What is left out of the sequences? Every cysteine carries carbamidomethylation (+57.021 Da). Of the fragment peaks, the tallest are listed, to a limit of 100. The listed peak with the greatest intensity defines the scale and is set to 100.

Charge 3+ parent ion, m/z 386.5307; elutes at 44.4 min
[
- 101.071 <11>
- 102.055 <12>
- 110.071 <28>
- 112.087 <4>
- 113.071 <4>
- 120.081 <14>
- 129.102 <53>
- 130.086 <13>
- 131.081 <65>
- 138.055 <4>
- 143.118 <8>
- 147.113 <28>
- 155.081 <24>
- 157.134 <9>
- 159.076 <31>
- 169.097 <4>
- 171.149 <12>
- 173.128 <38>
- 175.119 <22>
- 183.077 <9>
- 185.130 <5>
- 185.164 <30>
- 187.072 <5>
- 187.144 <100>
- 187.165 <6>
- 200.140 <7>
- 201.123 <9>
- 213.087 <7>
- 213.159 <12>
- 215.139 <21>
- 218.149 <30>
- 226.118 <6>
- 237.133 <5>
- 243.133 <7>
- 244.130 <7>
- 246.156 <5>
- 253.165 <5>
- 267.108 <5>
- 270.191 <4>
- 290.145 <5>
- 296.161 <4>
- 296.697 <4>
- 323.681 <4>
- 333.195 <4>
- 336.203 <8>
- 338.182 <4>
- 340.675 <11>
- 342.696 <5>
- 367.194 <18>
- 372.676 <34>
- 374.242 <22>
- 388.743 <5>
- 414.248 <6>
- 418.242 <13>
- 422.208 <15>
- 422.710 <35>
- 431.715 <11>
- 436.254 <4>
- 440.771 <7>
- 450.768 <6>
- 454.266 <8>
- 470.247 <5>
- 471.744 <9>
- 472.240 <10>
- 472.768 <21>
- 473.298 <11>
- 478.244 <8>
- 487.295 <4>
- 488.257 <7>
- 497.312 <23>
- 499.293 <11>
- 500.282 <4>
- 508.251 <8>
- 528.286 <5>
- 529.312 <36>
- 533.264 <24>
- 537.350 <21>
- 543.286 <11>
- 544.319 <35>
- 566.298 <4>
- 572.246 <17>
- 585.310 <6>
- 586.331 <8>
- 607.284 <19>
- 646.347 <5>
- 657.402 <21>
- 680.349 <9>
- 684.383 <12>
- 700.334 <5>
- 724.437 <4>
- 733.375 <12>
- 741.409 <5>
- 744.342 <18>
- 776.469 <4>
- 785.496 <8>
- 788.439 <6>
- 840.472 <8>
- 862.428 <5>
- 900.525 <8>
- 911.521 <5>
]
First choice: [Gln->pyro-Glu]-QALESLDKDR - 90%
Modified residues: cyclisation to pyroglutamate on the N-terminus; Precursor mass error: -1.9 ppm; Backbone bonds with an ion: 8 of 9; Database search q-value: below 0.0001; Order not shown by the fragments: Q1-A2
Fragment matches:
* 175.119 = y(1) +R
* 290.145 = y(2) +D
* 418.242 = y(3) +K
* 533.264 = y(4) +D
* 646.347 = y(5) +L
* 323.681 = y(5)++
* 733.375 = y(6) +S
* 367.194 = y(6)++
* 862.428 = y(7) +E
* 431.715 = y(7)++
* 488.257 = y(8)++ +L
* 183.077 = b(2) +[Gln->pyro-Glu]-QA
* 296.161 = b(3) +L
* 422.710 = y(7)-H2O++
* 155.081 = a(2)
* 101.071 = imm Q
* 102.055 = imm E
* 112.087 = imm R-NH3
Probable second peptide in the scan: SAPDKLGLQAR, 3+, precursor 385.89. Ions: b(2) 159.076, y(2) 246.156, y(4) 487.295, y(5) 544.319, y(6) 657.402, y(7) 785.496, y(8) 900.525

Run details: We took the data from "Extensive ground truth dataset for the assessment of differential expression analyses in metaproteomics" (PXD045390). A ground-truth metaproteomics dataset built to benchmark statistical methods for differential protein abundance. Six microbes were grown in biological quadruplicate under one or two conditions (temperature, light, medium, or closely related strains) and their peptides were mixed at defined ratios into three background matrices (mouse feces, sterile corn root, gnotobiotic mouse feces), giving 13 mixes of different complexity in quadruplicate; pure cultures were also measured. Proteins were cut into peptides with trypsin. Data were collected with HCD fragmentation on Orbitrap Exploris 480.